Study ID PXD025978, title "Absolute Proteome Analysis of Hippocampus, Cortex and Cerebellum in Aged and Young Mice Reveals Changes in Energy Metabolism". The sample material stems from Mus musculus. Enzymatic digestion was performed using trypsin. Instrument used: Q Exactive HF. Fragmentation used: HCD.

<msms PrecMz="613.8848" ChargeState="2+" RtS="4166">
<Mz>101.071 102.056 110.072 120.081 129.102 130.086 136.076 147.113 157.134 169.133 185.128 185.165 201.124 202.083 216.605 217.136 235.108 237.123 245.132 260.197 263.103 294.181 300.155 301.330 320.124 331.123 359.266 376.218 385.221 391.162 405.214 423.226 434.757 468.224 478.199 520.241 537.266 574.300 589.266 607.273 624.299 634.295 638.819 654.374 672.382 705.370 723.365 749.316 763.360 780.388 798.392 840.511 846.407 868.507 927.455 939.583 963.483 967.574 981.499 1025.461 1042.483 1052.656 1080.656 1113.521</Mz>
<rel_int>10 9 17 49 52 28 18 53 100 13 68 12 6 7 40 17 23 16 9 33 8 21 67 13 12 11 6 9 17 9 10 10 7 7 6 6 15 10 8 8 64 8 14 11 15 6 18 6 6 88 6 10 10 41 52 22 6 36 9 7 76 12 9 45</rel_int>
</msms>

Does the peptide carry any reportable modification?
No, there is none to report.

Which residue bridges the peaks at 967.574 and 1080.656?
The spacing of 113.082 matches leucine or isoleucine (L/I), whose residue mass is 113.084.

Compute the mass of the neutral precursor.
Neutral mass = 2 × (m/z − 1.00728) = 1225.755 Da.

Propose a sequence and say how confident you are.
ARFLPSPVVIK, 0.98

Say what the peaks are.
147.113 y1 +K | 260.197 y2 +I | 359.266 y3 +V | 672.382 b6 | 385.221 b7²⁺ +P | 868.507 b8 +V | 434.757 b8²⁺ | 967.574 b9 +V | 1080.656 b10 +I | 129.102 y1-H2O | 130.086 y1-NH3 | 654.374 b6-H2O | 376.218 b7-H2O²⁺ | 840.511 a8 | 939.583 a9 | 1052.656 a10 | 120.081 immonium F

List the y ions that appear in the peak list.
y1, y2 and y3.

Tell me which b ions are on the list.
b6, b7, b8, b9 and b10.

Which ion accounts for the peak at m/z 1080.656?
Ion b10 is the peak at m/z 1080.656: the first 10 residues (ARFLPSPVVI), charge 1+.